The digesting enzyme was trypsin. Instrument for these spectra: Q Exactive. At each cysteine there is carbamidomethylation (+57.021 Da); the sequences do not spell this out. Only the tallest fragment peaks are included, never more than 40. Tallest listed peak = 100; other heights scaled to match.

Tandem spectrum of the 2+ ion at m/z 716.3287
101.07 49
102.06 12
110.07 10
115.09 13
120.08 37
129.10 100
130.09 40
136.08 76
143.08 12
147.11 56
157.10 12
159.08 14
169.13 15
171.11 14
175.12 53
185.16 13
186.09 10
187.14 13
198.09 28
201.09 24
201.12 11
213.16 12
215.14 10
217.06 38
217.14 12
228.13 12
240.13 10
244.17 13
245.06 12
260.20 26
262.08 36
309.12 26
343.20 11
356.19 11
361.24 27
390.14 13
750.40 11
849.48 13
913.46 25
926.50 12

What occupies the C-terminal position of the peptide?
Lysine, K.

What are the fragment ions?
[(147.11, "y1"), (260.20, "y2"), (361.24, "y3"), (750.40, "y6"), (913.46, "y7"), (262.08, "b2"), (390.14, "b3"), (129.10, "y1-H2O"), (130.09, "y1-NH3"), (198.09, "b2-CH4SO"), (245.06, "b2-NH3"), (101.07, "imm(Q)"), (102.06, "imm(E)"), (136.08, "imm(Y)")]

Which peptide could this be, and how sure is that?
M(ox)NQEYEM(ox)LTLK
How sure: 0.99

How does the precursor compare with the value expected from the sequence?
The mass error is +0.5 ppm, as the calculated m/z is 716.3284.